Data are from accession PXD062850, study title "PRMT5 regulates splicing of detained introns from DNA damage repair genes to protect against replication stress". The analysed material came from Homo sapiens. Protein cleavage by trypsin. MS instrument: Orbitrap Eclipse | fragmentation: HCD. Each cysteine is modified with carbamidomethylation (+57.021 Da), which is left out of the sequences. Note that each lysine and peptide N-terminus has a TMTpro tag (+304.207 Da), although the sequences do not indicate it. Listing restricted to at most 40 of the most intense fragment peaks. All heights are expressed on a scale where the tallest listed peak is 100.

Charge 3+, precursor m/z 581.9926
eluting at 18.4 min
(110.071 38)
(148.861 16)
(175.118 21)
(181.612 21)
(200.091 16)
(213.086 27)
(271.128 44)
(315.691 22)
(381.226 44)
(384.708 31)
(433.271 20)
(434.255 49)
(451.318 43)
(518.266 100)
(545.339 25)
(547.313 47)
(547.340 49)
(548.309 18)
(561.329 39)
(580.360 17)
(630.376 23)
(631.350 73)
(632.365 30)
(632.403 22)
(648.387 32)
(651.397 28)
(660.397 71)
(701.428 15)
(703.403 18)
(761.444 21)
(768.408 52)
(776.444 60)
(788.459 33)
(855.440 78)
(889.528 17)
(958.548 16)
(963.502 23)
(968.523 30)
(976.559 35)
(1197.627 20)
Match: EITQLSHLGQGTR
Estimated confidence: 99%
Theoretical neutral mass: 1742.9600 Da
Mass error: -2.3 ppm
Protein match: Non-receptor tyrosine-protein kinase TYK2 (TYK2, P29597)
Explained peaks: 175.118 (y1); 518.266 (y5); 631.350 (y6); 768.408 (y7); 384.708 (y7 2+); 855.440 (y8); 968.523 (y9); 1197.627 (y11); 434.255 (b1); 547.340 (b2); 648.387 (b3); 776.444 (b4); 889.528 (b5); 976.559 (b6); 630.376 (b3-H2O); 958.548 (b6-H2O); 548.309 (b7-H2O 2+); 110.071 (H immonium)